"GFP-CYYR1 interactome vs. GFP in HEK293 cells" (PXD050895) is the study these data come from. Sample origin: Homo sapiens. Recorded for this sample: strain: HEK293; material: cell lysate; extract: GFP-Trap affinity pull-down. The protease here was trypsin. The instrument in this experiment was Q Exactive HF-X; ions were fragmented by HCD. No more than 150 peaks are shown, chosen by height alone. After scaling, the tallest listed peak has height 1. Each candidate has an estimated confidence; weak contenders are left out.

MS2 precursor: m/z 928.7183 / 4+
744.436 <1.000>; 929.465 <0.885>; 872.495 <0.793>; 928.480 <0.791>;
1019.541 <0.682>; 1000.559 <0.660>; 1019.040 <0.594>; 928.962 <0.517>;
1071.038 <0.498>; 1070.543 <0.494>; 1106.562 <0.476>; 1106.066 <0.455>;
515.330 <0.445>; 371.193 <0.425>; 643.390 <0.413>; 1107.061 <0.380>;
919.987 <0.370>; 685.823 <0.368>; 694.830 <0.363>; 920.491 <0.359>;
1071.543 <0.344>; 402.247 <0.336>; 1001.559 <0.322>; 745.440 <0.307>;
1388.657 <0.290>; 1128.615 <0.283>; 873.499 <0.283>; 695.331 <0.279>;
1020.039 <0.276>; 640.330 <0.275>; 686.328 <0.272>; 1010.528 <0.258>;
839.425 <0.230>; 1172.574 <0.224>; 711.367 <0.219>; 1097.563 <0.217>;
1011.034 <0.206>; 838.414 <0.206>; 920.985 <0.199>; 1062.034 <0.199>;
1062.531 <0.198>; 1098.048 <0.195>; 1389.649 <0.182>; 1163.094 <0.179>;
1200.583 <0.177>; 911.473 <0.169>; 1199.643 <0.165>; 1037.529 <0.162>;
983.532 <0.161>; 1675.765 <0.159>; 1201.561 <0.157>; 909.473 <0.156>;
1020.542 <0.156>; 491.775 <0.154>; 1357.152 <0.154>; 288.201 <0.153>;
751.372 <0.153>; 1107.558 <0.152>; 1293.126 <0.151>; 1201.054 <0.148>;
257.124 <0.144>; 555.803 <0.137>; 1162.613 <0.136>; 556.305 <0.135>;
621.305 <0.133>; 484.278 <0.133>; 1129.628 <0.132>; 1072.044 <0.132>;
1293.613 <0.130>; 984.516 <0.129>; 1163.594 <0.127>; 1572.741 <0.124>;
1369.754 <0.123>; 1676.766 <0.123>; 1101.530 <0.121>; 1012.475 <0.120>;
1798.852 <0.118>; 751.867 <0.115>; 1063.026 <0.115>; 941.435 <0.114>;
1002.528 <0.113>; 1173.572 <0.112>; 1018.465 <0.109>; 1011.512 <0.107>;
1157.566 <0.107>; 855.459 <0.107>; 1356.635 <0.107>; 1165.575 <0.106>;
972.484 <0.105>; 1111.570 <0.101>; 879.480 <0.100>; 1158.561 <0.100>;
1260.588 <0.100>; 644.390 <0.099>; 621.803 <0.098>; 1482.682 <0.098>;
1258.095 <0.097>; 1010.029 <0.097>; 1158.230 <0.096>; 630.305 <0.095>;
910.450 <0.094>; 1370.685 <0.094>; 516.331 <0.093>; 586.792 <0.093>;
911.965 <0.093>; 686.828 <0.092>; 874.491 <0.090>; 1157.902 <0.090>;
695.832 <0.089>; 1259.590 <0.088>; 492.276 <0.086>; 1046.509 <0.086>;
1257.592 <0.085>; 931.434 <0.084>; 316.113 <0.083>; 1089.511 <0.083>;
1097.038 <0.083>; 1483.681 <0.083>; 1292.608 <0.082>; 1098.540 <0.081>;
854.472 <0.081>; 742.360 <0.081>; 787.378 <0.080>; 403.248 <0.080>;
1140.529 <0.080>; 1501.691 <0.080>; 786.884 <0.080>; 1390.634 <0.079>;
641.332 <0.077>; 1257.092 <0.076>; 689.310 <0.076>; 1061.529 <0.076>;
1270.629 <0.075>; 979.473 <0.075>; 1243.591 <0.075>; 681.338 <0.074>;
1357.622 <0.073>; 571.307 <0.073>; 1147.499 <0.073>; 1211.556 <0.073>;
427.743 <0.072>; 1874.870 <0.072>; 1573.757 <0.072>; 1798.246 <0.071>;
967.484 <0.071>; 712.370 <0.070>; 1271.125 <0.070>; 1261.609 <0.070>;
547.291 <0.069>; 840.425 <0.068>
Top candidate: LQELSSKADEASELACPTPKEDGLAQQQTQLNLR 99%
Bond coverage: 24 of 33
Protein match: Fatty acid synthase (FASN, P49327)
Residues: 2187-2220
Neutral mass: 3710.844 Da
Marked peaks:
ion	m/z
y2 +LR	288.201
y3 +N	402.247
y4 +L	515.330
y5 +Q	643.390
y6 +T	744.436
y7 +Q	872.495
y8 +Q	1000.559
y9 +Q	1128.615
y10 +A	1199.643
y12 +GL	1369.754
y16 2+	919.987
y18 2+ +PT	1019.040
y19 2+ +C	1070.543
y20 2+ +A	1106.066
y21 2+ +L	1162.613
y23 2+ +SE	1270.629
y25 2+ +EA	1370.685
y32 3+	1157.566
b3 +LQE	371.193
b4 +L	484.278
b5 +S	571.307
b9	972.484
b10 +E	1101.530
b11 +A	1172.574
b11 2+	586.792
b12 +S	1259.590
b12 2+	630.305
b13 +E	1388.657
b13 2+	694.830
b14 2+ +L	751.372
b15 2+ +A	786.884
b16 +C	1675.765
b23 2+	1200.583
b24 2+ +L	1257.092
b24 3+	838.414
b25 2+ +A	1292.608
b26 2+ +Q	1356.635
y7-H2O	854.472
y7-NH3	855.459
y7-H2O 2+	427.743
y8-NH3	983.532
y8-H2O 2+	491.775
y9-NH3	1111.570
y9-H2O 2+	555.803
y16-NH3 2+	911.473
y18-H2O 2+	1010.029
y18-NH3 2+	1010.528
y19-H2O 2+	1061.529
y19-NH3 2+	1062.034
y20-H2O 2+	1097.038
y20-NH3 2+	1097.563
b6-H2O	640.330
b12-H2O 2+	621.305
b13-H2O 2+	685.823
b14-H2O 2+	742.360
internal QQ	257.124
internal ADE	316.113
y3 M+1	403.248
y8-H2O 2+ M+1	492.276
y4 M+1	516.331
y9-H2O 2+ M+1	556.305
b12-H2O 2+ M+1	621.803
b6-H2O M+1	641.332
y5 M+1	644.390
b13-H2O 2+ M+1	686.328
b13-H2O 2+ M+2	686.828
b13 2+ M+1	695.331
b13 2+ M+2	695.832
y6 M+1	745.440
y7 M+1	873.499
y16 2+ M+1	920.491
y16 2+ M+2	920.985
y8 M+1	1001.559
y18-NH3 2+ M+1	1011.034
y18 2+ M+1	1019.541
y18 2+ M+2	1020.039
y18 2+ M+3	1020.542
y19-NH3 2+ M+1	1062.531
y19-NH3 2+ M+2	1063.026
y19 2+ M+1	1071.038
y19 2+ M+2	1071.543
y19 2+ M+3	1072.044
y20 2+ M+1	1106.562
y20 2+ M+2	1107.061
y20 2+ M+3	1107.558
y9 M+1	1129.628
y32 3+ M+1	1157.902
y32 3+ M+2	1158.230
y32 3+ M+3	1158.561
b11 M+1	1173.572
b24 2+ M+1	1257.592
b24 2+ M+2	1258.095
b12 M+1	1260.588
y23 2+ M+1	1271.125
b13 M+1	1389.649
b16 M+1	1676.766